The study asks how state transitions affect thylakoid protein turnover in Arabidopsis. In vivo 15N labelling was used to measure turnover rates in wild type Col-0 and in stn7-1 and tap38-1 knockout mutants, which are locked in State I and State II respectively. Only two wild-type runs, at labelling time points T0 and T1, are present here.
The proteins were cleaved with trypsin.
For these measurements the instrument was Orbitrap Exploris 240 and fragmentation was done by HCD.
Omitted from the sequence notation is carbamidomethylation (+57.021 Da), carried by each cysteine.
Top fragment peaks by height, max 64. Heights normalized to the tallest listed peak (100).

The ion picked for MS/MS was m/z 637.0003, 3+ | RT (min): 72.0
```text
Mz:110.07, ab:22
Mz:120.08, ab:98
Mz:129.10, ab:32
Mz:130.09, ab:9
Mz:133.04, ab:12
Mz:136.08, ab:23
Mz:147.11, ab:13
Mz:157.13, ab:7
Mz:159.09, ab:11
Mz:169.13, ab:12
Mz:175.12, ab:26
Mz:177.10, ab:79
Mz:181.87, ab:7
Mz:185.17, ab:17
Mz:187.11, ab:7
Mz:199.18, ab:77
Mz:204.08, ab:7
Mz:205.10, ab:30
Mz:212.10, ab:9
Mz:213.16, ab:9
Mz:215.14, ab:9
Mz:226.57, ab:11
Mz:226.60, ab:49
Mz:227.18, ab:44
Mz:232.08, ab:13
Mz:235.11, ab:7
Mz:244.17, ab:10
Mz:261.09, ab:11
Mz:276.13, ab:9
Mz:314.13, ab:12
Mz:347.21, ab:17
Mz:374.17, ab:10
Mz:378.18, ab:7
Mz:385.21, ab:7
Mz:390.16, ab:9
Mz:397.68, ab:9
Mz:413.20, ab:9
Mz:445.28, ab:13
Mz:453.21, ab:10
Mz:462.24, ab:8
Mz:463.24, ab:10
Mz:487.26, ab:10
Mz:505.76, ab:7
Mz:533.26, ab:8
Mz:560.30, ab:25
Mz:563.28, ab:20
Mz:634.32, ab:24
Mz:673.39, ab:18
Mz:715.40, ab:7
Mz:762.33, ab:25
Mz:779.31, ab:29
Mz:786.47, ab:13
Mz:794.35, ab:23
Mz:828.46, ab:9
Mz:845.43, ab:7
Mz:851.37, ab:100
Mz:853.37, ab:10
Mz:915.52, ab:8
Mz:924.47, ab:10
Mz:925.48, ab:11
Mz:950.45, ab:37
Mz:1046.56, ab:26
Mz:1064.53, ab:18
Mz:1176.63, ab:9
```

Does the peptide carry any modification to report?
No, none to report.

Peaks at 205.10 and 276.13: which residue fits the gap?
The gap equals 71.03 and corresponds to alanine (A), which has a residue mass of 71.04.

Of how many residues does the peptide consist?
The peptide is 19 residues long.

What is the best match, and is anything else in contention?
GFAGTSVLILVGCATDTAR
Estimated probability: 0.99

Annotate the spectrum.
[(175.12, "y1"), (347.21, "y3"), (462.24, "y4"), (563.28, "y5"), (634.32, "y6"), (794.35, "y7"), (397.68, "y7++"), (851.37, "y8"), (950.45, "y9"), (1176.63, "y11"), (205.10, "b2"), (276.13, "b3"), (828.46, "b9-H2O"), (177.10, "a2"), (120.08, "immonium F"), (133.04, "immonium C(cam)")]